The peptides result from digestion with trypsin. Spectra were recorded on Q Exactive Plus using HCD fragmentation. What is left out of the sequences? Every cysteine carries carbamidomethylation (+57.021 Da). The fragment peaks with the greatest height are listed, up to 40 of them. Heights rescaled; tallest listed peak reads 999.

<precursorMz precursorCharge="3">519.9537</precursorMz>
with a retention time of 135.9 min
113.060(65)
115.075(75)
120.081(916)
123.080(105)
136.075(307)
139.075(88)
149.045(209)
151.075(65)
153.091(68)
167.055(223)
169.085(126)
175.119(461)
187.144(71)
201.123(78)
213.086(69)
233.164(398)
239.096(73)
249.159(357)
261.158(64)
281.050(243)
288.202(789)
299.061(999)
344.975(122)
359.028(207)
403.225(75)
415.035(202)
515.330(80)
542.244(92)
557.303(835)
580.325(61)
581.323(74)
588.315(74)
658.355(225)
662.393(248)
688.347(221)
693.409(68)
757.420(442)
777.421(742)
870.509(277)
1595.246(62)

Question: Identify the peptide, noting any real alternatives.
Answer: KLGFPDVIMPGDIR
Confidence: 99%

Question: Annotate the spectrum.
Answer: y_1+ +R (175.119) | y_2+ +I (288.202) | y_3+ +D (403.225) | y_5+ +PG (557.303) | y_6+ +M (688.347) | b_6+ (658.355) | b_7+ +V (757.420) | b_8+ +I (870.509) | PD internal (213.086) | imm F (120.081)

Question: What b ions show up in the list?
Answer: b6, b7 and b8.

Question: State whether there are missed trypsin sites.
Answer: Yes; the enzyme missed 1, after K1.

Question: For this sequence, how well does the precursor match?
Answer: The theoretical m/z is 519.9534, which gives an error of +0.5 ppm.